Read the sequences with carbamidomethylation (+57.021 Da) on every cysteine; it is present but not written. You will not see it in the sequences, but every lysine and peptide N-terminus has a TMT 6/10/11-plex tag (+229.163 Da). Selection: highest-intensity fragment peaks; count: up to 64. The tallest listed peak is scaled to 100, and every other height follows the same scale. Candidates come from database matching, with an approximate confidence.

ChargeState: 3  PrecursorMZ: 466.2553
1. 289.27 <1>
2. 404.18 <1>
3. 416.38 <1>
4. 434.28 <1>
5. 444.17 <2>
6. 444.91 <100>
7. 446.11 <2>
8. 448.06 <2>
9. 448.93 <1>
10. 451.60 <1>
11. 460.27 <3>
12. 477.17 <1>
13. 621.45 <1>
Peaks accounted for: no ion series assigned
Best hit: RM(ox)EEETK (confidence 0.60)

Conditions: Organisms in this study: Homo sapiens and Mus musculus. The sample: material: hippocampus; tmt channels: Ubqln2 knockout and wild type littermates mixed; method: TMT10-plex SPS-MS3, Orbitrap Fusion; fraction: 6. The digesting enzyme was trypsin. The technique used to fragment the peptides was CID. Low-resolution MS/MS; allow 0.5 m/z on fragment masses.